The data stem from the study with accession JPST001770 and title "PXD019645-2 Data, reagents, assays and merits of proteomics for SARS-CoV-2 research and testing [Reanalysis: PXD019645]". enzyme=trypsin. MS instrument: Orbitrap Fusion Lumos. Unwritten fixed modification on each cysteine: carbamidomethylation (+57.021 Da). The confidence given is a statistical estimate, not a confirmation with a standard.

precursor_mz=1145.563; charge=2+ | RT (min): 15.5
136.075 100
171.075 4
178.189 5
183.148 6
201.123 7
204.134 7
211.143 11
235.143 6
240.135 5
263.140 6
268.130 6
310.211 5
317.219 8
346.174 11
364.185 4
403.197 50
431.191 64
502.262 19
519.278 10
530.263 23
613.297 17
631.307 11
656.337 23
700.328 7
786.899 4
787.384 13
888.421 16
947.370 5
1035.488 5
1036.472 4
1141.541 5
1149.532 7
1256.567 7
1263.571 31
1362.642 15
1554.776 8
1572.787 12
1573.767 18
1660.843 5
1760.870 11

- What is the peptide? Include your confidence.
  * [-17.0265]-QGVYVTSPLVNNFTMHSDLGK: secure

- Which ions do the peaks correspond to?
  204.13 is y2, 317.22 is y3, 519.28 is y5, 656.34 is y6, 787.38 is y7, 888.42 is y8, 1035.49 is y9, 1149.53 is y10, 1263.57 is y11, 1362.64 is y12, 1572.79 is y14, 786.90 is y14^2, 1760.87 is y16, 268.13 is b3, 431.19 is b4, 530.26 is b5, 631.31 is b6, 1554.78 is y14-H2O, 613.30 is b6-H2O, 700.33 is b7-H2O, 240.14 is a3, 403.20 is a4, 183.15 is int. PL-CO, 201.12 is int. VT, 211.14 is int. PL, 235.14 is int. VY-CO, 263.14 is int. VY, 310.21 is int. PLV, 346.17 is int. YVT-H2O, 364.19 is int. YVT, 136.08 is immonium Y

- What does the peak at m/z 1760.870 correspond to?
  At m/z 1760.870: y16, corresponding to the last 16 residues (TSPLVNNFTMHSDLGK), charge 1+.